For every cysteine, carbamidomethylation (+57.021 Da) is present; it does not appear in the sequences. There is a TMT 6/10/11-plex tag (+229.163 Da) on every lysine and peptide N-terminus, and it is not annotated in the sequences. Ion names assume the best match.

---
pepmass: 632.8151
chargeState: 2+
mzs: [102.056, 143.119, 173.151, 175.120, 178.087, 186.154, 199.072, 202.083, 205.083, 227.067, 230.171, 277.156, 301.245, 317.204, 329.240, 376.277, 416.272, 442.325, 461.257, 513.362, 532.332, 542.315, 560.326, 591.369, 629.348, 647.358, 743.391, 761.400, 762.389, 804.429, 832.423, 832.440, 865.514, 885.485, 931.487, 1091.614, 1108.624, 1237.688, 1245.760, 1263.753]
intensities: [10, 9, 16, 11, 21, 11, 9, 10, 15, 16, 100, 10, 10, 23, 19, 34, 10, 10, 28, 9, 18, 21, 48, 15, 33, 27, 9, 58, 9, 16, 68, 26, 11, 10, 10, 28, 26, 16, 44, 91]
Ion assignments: 205.083 is y2 +DA | 317.204 is b1 +S | 461.257 is b3 +GS | 560.326 is b4 +V | 647.358 is b5 +S | 761.400 is b6 +N | 832.440 is b7 +A | 542.315 is b4-18 | 629.348 is b5-18 | 743.391 is b6-18 | 532.332 is a4 | 102.056 is imm E | 230.171 is tag ion
Matches:
1) SGSVSNAVEDA | 0.99
PTMs: only the fixed ones | Formula: C48[13C]4H86N13[15N]O22 | Theoretical neutral mass: 1263.6146 Da | Error: +0.9 ppm | Cleavages seen: 7 of 10 | Peptide ends: one end was not made by the enzyme | Residues whose order the peaks leave open: G2-S3, V8-E9, D10-A11

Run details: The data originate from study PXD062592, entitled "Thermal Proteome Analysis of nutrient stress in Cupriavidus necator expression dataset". The sample comes from Cupriavidus necator H16. Recorded for this sample: strain: H16; material: cells. Digestion enzyme: trypsin. Instrument: Q Exactive. These are deconvoluted peaks, so an ion of higher charge, the precursor included, can appear at its 1+ m/z.